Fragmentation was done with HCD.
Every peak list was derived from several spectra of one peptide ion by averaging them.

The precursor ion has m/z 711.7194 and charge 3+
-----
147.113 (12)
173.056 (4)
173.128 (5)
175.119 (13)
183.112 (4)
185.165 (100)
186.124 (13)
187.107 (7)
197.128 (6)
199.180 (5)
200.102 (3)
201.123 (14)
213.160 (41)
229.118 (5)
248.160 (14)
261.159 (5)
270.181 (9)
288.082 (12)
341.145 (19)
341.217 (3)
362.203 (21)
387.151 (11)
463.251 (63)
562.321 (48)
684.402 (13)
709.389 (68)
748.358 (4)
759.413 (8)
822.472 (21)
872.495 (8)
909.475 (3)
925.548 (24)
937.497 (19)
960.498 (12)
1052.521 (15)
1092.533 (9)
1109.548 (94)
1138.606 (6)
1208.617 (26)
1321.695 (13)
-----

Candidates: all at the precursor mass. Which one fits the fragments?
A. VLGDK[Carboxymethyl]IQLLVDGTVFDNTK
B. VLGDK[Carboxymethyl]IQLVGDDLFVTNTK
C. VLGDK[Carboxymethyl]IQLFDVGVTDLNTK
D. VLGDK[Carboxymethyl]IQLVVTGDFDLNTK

Answer: B
Tally of matched b and y ions: 9 for A, 14 for B, 9 for C and 11 for D.

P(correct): 0.99
Fragment ions: 147.113: y1 | 173.056: int. GD | 173.128: int. VT-CO | 183.112: int. VT-H2O | 185.165: a2 | 201.123: int. VT | 213.160: b2 | 229.118: int. DL | 248.160: y2 | 261.159: int. LF | 270.181: b3 | 288.082: int. GDD | 341.217: int. QLV | 362.203: y3 | 387.151: int. VGDD | 463.251: y4 | 562.321: y5 | 709.389: y6 | 822.472: y7 | 937.497: y8 | 1052.521: y9 | 1109.548: y10 | 1208.617: y11 | 1321.695: y12